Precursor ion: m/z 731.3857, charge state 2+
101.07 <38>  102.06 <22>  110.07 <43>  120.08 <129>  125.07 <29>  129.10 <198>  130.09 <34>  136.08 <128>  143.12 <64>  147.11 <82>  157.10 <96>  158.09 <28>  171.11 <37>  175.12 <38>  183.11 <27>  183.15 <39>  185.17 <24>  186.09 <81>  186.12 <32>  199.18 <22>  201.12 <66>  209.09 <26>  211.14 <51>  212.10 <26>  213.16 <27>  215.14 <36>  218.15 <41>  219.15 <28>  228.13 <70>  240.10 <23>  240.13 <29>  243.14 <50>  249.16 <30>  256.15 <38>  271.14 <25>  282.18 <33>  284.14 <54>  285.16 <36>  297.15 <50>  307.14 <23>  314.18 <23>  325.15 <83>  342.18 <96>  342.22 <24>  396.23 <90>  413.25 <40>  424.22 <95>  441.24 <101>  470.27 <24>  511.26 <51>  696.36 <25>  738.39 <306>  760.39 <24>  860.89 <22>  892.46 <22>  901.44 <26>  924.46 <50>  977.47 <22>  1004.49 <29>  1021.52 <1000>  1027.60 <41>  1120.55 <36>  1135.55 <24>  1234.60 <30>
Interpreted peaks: 1021.52: y9, 738.39: y7, 129.10: a2, 441.24: b5, 342.18: b4, 157.10: b2, 424.22: b5-NH3, 325.15: b4-NH3, 186.09: int. AN, 228.13: b3, 143.12: int. VA-CO, 284.14: int. PW, 511.26: y9++, 924.46: y8, 413.25: a5, 175.12: y1, 256.15: int. PW-CO, 171.11: int. VA, 285.16: int. VAN, 1004.49: y9-NH3, 158.09: y1-NH3, 212.10: int. NP, 470.27: y4, 314.18: a4
Putative peptide: GVANVPWPGNPTPR [99%]
Modified residues: none | Formula: C66H100N20O18 | Calculated monoisotopic mass: 1460.7524 Da | Error: +3.0 ppm | Intensity explained: 63% | Backbone bonds with an ion: 8 of 13 | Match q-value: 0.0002 | Protein match: Dihydroorotate dehydrogenase (pyrD, B0MGQ9) | Organism: Anaerostipes caccae | Residues the ladder does not order: G1-V2, P8-N10, P11-P13

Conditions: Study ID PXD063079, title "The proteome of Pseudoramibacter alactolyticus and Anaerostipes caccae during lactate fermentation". The study's record names Anaerostipes caccae and Pseudoramibacter alactolyticus. Proteolysis: trypsin. Acquisition: HCD on Q Exactive.